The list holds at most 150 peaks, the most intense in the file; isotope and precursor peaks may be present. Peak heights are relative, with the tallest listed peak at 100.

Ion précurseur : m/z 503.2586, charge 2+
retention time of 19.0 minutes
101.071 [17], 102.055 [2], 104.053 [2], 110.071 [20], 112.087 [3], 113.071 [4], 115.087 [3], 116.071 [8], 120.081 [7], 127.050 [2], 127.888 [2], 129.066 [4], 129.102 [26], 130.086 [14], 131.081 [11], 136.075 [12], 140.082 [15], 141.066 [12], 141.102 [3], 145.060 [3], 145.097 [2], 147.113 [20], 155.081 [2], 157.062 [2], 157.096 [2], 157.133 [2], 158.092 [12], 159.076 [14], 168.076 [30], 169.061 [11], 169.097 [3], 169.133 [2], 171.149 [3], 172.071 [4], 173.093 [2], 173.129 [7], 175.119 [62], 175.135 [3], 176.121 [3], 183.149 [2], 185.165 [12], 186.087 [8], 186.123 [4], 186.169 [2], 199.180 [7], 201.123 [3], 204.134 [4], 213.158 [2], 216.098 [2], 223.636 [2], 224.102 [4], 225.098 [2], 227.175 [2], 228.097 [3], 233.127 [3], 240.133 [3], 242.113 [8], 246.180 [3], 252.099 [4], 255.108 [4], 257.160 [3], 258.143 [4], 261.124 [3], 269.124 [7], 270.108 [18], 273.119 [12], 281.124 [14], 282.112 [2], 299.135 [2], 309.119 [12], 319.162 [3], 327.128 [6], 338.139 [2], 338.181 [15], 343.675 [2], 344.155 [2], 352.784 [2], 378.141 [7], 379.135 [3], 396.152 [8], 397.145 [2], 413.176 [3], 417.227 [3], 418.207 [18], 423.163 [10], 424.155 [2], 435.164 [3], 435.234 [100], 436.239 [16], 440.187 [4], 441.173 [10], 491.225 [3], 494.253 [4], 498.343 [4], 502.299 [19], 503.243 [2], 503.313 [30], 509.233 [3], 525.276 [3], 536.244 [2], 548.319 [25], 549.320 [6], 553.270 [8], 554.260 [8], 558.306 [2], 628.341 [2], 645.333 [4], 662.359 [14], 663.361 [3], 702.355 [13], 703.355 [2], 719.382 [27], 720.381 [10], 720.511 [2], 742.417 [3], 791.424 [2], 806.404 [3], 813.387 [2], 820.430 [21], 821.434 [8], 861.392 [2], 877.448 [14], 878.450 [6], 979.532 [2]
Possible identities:
1) QGTGNLPYR 99%
PTMs: none | Molecular formula: C43H68N14O14 | Monoisotopic mass: 1004.5039 Da | Precursor mass error: -1.3 ppm | Matched intensity: 60% | Cleavages seen: 8 of 8 | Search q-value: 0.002 | Source protein: JmjC domain-containing protein (PCOR1329_LOCUS82598, A0ABN9Y509) | Measured neutral mass: 1004.503 Da | Order not fixed by the main ion series: none
Interpreted peaks: a(1) at 101.071, imm(R-NH3) at 112.087, internal GT-CO at 131.081, imm(Y) at 136.075, internal GT-H2O at 141.066, a(2) at 158.092, internal GT at 159.076, b(2)-H2O at 168.076, b(2)-NH3 at 169.061, internal GN at 172.071, y(1) at 175.119, y(1) M+1 at 176.121, b(2) at 186.087, internal GTG at 216.098, internal PY-CO at 233.127, internal TGN-H2O at 255.108, internal PY at 261.124, b(3)-H2O at 269.124, b(3)-NH3 at 270.108, internal TGN at 273.119, b(4)-NH3 at 327.128, y(2) at 338.181, b(4) at 344.155, y(3)-H2O at 417.227, y(3)-NH3 at 418.207, y(3) at 435.234, y(3) M+1 at 436.239, b(5)-H2O at 440.187, b(5)-NH3 at 441.173, parent-H2O++ at 494.253, y(4) at 548.319, y(4) M+1 at 549.320, b(6)-H2O at 553.270, b(6)-NH3 at 554.260, y(5)-NH3 at 645.333, y(5) at 662.359, y(5) M+1 at 663.361, y(6)-NH3 at 702.355, y(6)-NH3 M+1 at 703.355, y(6) at 719.382, y(6) M+1 at 720.381, b(8)-H2O at 813.387, y(7) at 820.430, y(7) M+1 at 821.434, y(8) at 877.448, y(8) M+1 at 878.450

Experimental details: The sample is from Prorocentrum donghaiense. Sample details: material: cells (field phytoplankton); setting: coastal sea, dinoflagellate bloom area; extract: tryptic peptides, high-pH reversed-phase fraction. Cleavage enzyme: trypsin. The measurements used Q Exactive HF as the mass spectrometer and HCD for fragmentation.